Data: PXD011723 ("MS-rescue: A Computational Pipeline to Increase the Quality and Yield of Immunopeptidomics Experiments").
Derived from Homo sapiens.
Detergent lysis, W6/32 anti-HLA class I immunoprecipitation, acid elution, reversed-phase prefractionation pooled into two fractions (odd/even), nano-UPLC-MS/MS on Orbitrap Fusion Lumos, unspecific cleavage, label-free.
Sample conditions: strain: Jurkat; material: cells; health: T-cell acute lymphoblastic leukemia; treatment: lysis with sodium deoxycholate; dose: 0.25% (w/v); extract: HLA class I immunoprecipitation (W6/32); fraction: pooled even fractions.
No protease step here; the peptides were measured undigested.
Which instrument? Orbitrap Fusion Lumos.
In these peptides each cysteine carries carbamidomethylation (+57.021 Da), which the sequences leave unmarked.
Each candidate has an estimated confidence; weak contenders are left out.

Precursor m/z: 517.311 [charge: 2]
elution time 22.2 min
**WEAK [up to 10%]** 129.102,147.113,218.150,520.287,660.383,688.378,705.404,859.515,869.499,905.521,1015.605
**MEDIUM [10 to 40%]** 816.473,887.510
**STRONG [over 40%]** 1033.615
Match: RVTYPAKAK - 99%
Chemical formula: C47H80N14O12; Monoisotopic mass: 1032.6080 Da; Matched intensity: 92%; Protein match: Dolichyl-diphosphooligosaccharide--protein glycosyltransferase subunit 2 (RPN2, P04844); Taxon: Homo sapiens; Neutral mass: 1032.607 Da; Stretches of unproven order: R1-Y4, P5-A6
Fragment assignments:
147.11 → y1+
218.15 → y2+
520.29 → b4+
688.38 → b6+
816.47 → b7+
887.51 → b8+
129.10 → y1-H2O+
869.50 → b8-H2O+
660.38 → a6+
859.52 → a8+
1033.62 → parent+